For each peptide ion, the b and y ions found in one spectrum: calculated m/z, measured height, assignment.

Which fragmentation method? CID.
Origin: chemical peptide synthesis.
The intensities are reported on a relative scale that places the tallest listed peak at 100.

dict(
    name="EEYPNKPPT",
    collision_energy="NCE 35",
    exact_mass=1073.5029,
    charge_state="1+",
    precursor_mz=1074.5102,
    mass_to_charge=[816.4250, 653.3617, 761.3464, 858.3992, 314.1711, 442.2660, 945.4677, 633.2515, 955.4520, 422.1558, 519.2086, 556.3090],
    ab=[100, 59, 32, 18, 16, 14, 11, 7, 4, 3, 3, 1],
    ion=["y_7", "y_6", "b_6", "b_7", "y_3", "y_4", "y_8", "b_5", "b_8", "b_3", "b_4", "y_5"]
)

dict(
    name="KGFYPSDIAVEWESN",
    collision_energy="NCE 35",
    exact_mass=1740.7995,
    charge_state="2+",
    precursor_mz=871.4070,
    mass_to_charge=[1078.5568, 1207.5994, 805.3803, 761.8643, 664.2573, 908.4512, 1393.6787, 979.4883, 1246.5586, 1522.7213, 496.2554, 535.2147, 834.3629, 697.3430, 763.3257, 795.3672, 349.1354, 604.3033, 947.4469, 680.3402, 1409.6219, 1062.4739, 333.1921, 593.3082, 1609.7533],
    ab=[100, 68, 43, 37, 32, 32, 32, 24, 24, 23, 21, 20, 20, 13, 13, 9, 8, 5, 5, 3, 3, 2, 1, 1, 1],
    ion=["b_10", "b_11", "b_14++", "b_13++", "y_5", "b_8", "b_12", "b_9", "y_11", "b_13", "b_4", "y_4", "y_7", "b_12++", "y_6", "b_7", "y_3", "b_11++", "y_8", "b_6", "y_12", "y_9", "b_3", "b_5", "b_14"]
)

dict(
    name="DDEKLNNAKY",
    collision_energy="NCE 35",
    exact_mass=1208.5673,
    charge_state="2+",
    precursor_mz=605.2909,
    mass_to_charge=[490.2640, 900.4058, 514.7540, 1028.5007, 722.3832, 547.7775, 310.1761, 425.7427, 182.0812, 850.4781, 715.3257, 488.1987, 231.0612, 360.1038, 381.2133, 495.2562, 829.3687, 609.2991, 415.1880, 450.7065, 979.5208, 301.1450, 358.1665],
    ab=[100, 61, 60, 53, 50, 41, 27, 24, 18, 18, 15, 14, 11, 11, 11, 11, 11, 8, 7, 6, 3, 2, 2],
    ion=["y_8++", "b_8", "b_9++", "b_9", "y_6", "y_9++", "y_2", "y_7++", "y_1", "y_7", "b_6", "b_4", "b_2", "b_3", "y_3", "y_4", "b_7", "y_5", "b_7++", "b_8++", "y_8", "b_5++", "b_6++"]
)

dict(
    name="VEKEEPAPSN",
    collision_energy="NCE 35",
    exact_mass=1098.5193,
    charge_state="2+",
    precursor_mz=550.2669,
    mass_to_charge=[783.3883, 317.1456, 485.2354, 615.2985, 484.2402, 871.4156, 229.1183, 486.2558, 614.2780, 440.7242, 712.3512, 743.3206, 388.1827, 436.2114, 500.7327, 967.4731, 357.2133, 880.4411, 220.0928],
    ab=[100, 82, 72, 62, 47, 35, 18, 15, 8, 7, 5, 4, 3, 3, 3, 3, 2, 2, 1],
    ion=["b_7", "y_3", "y_5", "b_5", "b_9++", "y_8", "b_2", "b_4", "y_6", "b_8++", "b_6", "y_7", "y_4", "y_8++", "y_9++", "b_9", "b_3", "b_8", "y_2"]
)

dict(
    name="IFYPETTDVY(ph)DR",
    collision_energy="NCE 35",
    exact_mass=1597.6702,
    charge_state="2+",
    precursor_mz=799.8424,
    mass_to_charge=[669.7661, 1175.4617, 588.2344, 424.2231, 747.2709, 261.1598, 949.3663, 1338.5249, 751.3661, 743.3003, 848.3186, 533.1755, 632.2440, 1066.5092, 1078.4088, 650.3184, 1424.5658, 521.2758, 852.4138, 967.4407, 539.7081],
    ab=[100, 99, 41, 14, 13, 10, 10, 10, 9, 8, 7, 6, 5, 4, 4, 3, 3, 2, 2, 2, 1],
    ion=["y_10++", "y_9", "y_9++", "b_3", "y_5", "b_2", "y_7", "y_10", "b_6", "y_11++", "y_6", "y_3", "y_4", "b_9", "y_8", "b_5", "b_11", "b_4", "b_7", "b_8", "y_8++"]
)

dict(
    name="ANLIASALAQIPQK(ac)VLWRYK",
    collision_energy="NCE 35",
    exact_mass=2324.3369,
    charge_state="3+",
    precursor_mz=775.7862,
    mass_to_charge=[957.5516, 922.0331, 1014.0937, 1070.6357, 786.4565, 878.5170, 754.4457, 842.9985, 641.3617, 299.1714, 652.3566, 483.2926, 630.3666, 731.4248, 412.2554, 750.9379, 686.9086, 1090.1229, 466.2773, 570.3246, 765.4406, 825.4828, 383.2239, 837.5011, 864.5090, 953.5414, 1034.6145, 1066.6255, 432.7581, 517.8109, 930.5407, 1008.5913, 1259.7260],
    ab=[100, 79, 48, 21, 20, 19, 17, 14, 10, 8, 8, 7, 7, 7, 6, 6, 4, 4, 3, 3, 3, 3, 2, 2, 2, 2, 2, 2, 1, 1, 1, 1, 1],
    ion=["y_16++", "y_15++", "y_17++", "y_18++", "y_12++", "y_14++", "b_8", "y_13++", "b_7", "b_3", "y_4", "b_5", "y_9++", "b_14++", "b_4", "y_11++", "y_10++", "b_19++", "y_3", "b_6", "y_5", "b_9", "y_5++", "b_16++", "y_6", "b_10", "y_7", "b_11", "y_6++", "y_7++", "b_17++", "b_18++", "y_9"]
)

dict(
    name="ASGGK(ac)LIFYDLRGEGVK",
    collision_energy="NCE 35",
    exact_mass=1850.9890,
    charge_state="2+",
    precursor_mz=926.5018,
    mass_to_charge=[1183.6106, 758.4519, 1296.6947, 1036.5422, 847.4672, 873.4789, 1409.7787, 1549.8009, 1094.5516, 556.3090, 669.3930, 890.9832, 979.5247, 645.3679, 853.4490, 1705.8907, 1363.7368, 816.4614, 790.4457, 489.2667, 705.3930, 818.9565, 303.2027, 803.9149, 443.2249, 710.8828, 408.7343, 775.4041, 1207.6357, 1420.7583, 432.2453, 490.2660, 518.7747, 592.3090, 682.3721, 1606.8224],
    ab=[100, 61, 57, 36, 33, 31, 22, 20, 19, 17, 17, 17, 13, 12, 12, 12, 11, 10, 9, 8, 8, 8, 6, 6, 5, 5, 3, 3, 3, 3, 2, 2, 2, 2, 2, 2],
    ion=["y_10", "y_7", "y_11", "y_9", "y_15++", "y_8", "y_12", "b_14", "b_10", "b_6", "b_7", "y_16++", "b_9", "y_6", "b_16++", "b_16", "b_12", "b_8", "y_13++", "y_5", "y_12++", "y_14++", "y_3", "b_15++", "b_5", "b_13++", "b_8++", "b_14++", "b_11", "b_13", "y_4", "b_9++", "y_9++", "y_10++", "b_12++", "b_15"]
)